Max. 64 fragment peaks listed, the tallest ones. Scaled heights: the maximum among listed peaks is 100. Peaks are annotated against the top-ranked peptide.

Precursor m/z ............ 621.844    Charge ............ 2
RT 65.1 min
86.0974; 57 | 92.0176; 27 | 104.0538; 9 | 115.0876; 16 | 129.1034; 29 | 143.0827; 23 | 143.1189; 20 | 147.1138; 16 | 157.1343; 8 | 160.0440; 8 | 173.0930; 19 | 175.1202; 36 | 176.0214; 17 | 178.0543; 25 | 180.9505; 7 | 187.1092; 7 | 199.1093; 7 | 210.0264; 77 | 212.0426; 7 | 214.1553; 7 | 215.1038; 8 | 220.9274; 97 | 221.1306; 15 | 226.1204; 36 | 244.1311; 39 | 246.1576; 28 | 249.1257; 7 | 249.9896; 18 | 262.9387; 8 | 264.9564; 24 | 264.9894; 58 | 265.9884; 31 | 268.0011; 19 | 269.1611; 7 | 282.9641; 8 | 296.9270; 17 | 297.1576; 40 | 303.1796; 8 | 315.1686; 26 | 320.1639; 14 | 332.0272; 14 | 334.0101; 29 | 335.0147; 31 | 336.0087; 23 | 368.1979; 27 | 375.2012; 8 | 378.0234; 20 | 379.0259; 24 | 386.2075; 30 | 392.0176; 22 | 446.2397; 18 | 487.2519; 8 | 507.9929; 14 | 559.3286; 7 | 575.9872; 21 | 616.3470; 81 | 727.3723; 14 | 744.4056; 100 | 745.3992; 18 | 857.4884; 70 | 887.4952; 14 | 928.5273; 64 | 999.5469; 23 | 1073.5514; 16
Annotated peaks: 175.12 (y1), 246.16 (y2), 375.20 (y3), 446.24 (y4), 559.33 (y5), 616.35 (y6), 744.41 (y7), 857.49 (y8), 928.53 (y9), 143.08 (b2), 244.13 (b3), 315.17 (b4), 386.21 (b5), 727.37 (y7-NH3), 226.12 (b3-H2O), 297.16 (b4-H2O), 368.20 (b5-H2O), 115.09 (a2), 173.09 (int(AT)), 86.10 (L/I immonium)
Candidate sequences:
1. AATAAIQGLAEAR - almost certain
Elemental formula: C52H91N17O18
Theoretical neutral mass: 1241.6728 Da
Share of listed intensity explained: 45%
Residues whose order the peaks leave open: none

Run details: The digesting enzyme was trypsin. Instrument of acquisition: Q Exactive.